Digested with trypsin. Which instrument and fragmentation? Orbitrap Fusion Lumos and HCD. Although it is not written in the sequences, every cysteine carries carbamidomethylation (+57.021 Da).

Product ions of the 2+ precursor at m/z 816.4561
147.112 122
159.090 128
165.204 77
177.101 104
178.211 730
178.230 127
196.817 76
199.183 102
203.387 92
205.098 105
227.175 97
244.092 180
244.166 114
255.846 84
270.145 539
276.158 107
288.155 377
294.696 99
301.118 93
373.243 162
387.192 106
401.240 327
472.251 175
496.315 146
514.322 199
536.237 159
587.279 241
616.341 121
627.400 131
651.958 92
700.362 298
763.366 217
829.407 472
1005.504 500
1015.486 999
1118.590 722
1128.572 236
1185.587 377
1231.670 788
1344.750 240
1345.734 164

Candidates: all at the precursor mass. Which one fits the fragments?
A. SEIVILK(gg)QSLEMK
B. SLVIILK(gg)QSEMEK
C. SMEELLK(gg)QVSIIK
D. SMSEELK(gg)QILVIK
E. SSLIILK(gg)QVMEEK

Option E: SSLIILK(gg)QVMEEK. b and y ions matched: 1 for A, 3 for B, 1 for C, 1 for D and 13 for E.

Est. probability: 99%
Interpreted peaks: y(9) at 1231.670 | y(8) at 1118.590 | b(3)-H2O at 270.145 | y(7) at 1005.504 | b(3) at 288.155 | b(4) at 401.240 | y(10) at 1344.750 | y(6) at 763.366 | b(5) at 514.322 | a(4) at 373.243 | y(4) at 536.237 | b(5)-H2O at 496.315 | b(6) at 627.400 | y(1) at 147.112 | y(9)^2 at 616.341 | y(2) at 276.158 | y(3)-H2O at 387.192 | int LI at 227.175
Probably mixed in: GFNEGLWEIDNNPK, charge 2, m/z 816.89; its peaks: b(2) at 205.098 | y(2) at 244.166 | y(4) at 472.251 | y(5) at 587.279 | y(6) at 700.362 | y(7) at 829.407 | y(8) at 1015.486 | y(9) at 1128.572 | y(10) at 1185.587